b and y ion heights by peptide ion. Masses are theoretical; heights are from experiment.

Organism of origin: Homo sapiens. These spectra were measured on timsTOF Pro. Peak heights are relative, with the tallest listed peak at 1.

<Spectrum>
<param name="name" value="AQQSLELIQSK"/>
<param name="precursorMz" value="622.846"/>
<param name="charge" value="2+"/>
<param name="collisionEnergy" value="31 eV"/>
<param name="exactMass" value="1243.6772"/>
<x>234.145 328.162 362.203 475.287 528.278 588.372 717.414 830.498 883.488 917.530 1011.547 1045.589</x>
<i>0.94 0.66 0.84 0.15 0.32 0.91 1.00 0.84 0.50 0.96 0.15 0.97</i>
<ann>"y2" "b3" "y3" "y4" "b5" "y5" "y6" "y7" "b8" "y8" "b9" "y9"</ann>
</Spectrum>

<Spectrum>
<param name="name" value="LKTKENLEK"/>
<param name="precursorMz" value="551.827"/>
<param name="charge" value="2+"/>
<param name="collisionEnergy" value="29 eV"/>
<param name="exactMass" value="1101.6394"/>
<x>389.239 503.282 600.372 760.420 827.499 861.468 956.541</x>
<i>0.34 1.00 0.29 0.59 0.58 0.28 0.65</i>
<ann>"y3" "y4" "b5" "y6" "b7" "y7" "b8"</ann>
</Spectrum>

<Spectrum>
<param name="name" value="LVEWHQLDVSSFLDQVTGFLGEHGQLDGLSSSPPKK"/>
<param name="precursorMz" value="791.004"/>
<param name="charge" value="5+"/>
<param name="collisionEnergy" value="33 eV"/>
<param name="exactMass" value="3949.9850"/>
<x>365.708 469.313 508.275 511.259 643.377 647.825 721.359 730.409 790.407 793.399 818.918 843.493 875.460 899.444 948.978 948.994 977.505 999.502 1015.542 1021.510 1028.013 1028.029 1077.563 1120.579 1128.626 1207.611 1255.648 1294.643 1313.706 1441.711 1554.795</x>
<i>0.50 0.20 0.35 0.75 0.57 0.52 0.46 0.27 0.43 0.29 0.53 0.49 0.27 0.25 0.93 1.00 1.00 0.09 0.22 0.46 0.22 0.39 0.54 0.24 0.17 0.31 0.25 0.21 0.45 0.20 0.19</i>
<ann>"y7^2" "y4" "y10^2" "b8^2" "y6" "b11^2" "b12^2" "y7" "y15^2" "b6" "y16^2" "y8" "y17^2" "b15^2" "b16^2" "y18^2" "y19^2" "b17^2" "y10" "b8" "b18^2" "y20^2" "y21^2" "b9" "y11" "b10" "y24^2" "b11" "y13" "b12" "b13"</ann>
</Spectrum>

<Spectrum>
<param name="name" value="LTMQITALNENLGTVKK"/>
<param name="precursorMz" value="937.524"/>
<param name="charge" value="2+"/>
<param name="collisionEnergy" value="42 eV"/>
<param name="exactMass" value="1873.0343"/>
<x>275.208 474.238 532.345 587.322 645.429 759.472 872.491 986.534 1002.558 1115.642 1186.679 1229.620 1287.727 1342.703 1400.811 1528.869</x>
<i>0.51 1.00 0.26 0.48 0.22 0.66 0.18 0.27 0.28 0.47 0.43 0.20 0.64 0.27 0.21 0.27</i>
<ann>"y2" "b4" "y5" "b5" "y6" "y7" "b8" "b9" "y9" "y10" "y11" "b11" "y12" "b12" "y13" "y14"</ann>
</Spectrum>

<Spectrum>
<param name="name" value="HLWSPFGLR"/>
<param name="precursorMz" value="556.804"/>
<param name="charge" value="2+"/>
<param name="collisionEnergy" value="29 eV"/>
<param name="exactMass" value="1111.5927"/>
<x>251.150 288.203 437.230 524.262 589.346 676.378 862.457 975.541</x>
<i>0.95 0.65 0.48 0.57 0.51 0.70 0.59 1.00</i>
<ann>"b2" "y2" "b3" "b4" "y5" "y6" "y7" "y8"</ann>
</Spectrum>

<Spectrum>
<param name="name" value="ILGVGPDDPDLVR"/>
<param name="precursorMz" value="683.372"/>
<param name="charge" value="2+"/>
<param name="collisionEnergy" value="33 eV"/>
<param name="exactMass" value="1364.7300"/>
<x>284.197 387.271 440.287 599.351 926.458 983.479 1139.569</x>
<i>1.00 0.79 0.90 0.93 0.36 0.64 0.38</i>
<ann>"b3" "y3" "b5" "y5" "y8" "y9" "y11"</ann>
</Spectrum>

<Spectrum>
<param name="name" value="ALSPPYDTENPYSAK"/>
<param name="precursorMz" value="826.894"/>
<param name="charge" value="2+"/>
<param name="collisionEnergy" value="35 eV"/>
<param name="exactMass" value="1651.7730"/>
<x>218.150 272.160 305.182 369.213 565.298 679.341 808.384 909.431 1024.458 1088.490 1284.574 1381.627 1468.659</x>
<i>0.26 0.36 0.46 0.37 0.46 0.38 0.32 0.50 1.00 0.35 0.43 0.46 0.27</i>
<ann>"y2" "b3" "y3" "b4" "y5" "y6" "y7" "y8" "y9" "b10" "y11" "y12" "y13"</ann>
</Spectrum>

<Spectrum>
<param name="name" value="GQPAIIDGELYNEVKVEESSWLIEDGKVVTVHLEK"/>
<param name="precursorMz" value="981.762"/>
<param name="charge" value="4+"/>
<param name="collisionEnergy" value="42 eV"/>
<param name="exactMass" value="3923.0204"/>
<x>283.140 389.239 467.261 526.298 555.338 580.345 726.414 790.456 924.551 1052.646 1109.668 1213.152 1466.821</x>
<i>0.64 1.00 0.95 0.20 1.00 0.71 0.96 0.84 0.41 0.48 0.38 0.18 0.38</i>
<ann>"b3" "y3" "b5" "y4" "y10^2" "b6" "y6" "y14^2" "y8" "y9" "y10" "y21^2" "y13"</ann>
</Spectrum>